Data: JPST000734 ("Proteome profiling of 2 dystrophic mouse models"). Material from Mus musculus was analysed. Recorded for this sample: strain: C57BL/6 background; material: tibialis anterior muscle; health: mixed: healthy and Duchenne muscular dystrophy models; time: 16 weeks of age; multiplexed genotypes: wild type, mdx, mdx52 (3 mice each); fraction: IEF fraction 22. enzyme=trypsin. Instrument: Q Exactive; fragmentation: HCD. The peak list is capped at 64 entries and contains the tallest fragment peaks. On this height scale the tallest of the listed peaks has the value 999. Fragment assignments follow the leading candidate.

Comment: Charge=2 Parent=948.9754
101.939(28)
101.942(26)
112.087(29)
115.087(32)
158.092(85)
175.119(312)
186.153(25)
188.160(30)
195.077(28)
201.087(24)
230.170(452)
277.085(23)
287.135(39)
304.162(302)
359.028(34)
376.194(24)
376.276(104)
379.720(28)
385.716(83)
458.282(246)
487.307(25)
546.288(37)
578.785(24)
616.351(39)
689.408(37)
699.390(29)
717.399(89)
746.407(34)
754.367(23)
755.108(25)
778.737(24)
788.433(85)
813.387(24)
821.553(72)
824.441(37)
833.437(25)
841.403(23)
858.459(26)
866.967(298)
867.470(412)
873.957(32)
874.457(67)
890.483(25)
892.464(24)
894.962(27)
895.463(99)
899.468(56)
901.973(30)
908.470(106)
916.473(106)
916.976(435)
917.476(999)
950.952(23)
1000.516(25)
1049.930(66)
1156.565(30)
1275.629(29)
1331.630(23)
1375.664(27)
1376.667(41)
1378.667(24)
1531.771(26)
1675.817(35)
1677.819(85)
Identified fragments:
917.476 b6+
230.170 whole tag
916.976 parent-CH4SO++
175.119 y1+
304.162 y2+
458.282 b1+
916.473 y8-CH4SO+
717.399 b4+
788.433 b5+
158.092 y1-NH3+
899.468 b6-H2O+
1376.667 y13-CH4SO+ 13C
287.135 y2-NH3+
616.351 b3+
546.288 y4+
689.408 a4+
746.407 y6+
699.390 b4-H2O+
112.087 imm. R-NH3
1375.664 y13-CH4SO+
1000.516 b7-CH4SO+
833.437 y7+
201.087 internal AE
277.085 internal EM[Oxidation]
Shortlist:
1) [TMT6plex]-K[Succinyl]TGTAEM[Oxidation]SSILEER, probability 0.90
Elemental formula: C75[13C]4H134N19[15N]O31S
Calculated monoisotopic mass: 1895.9349 Da
Organism: Mus musculus
Observed mass: 1895.936 Da
Stretches of unproven order: T2-G3, S9-I10, L11-E12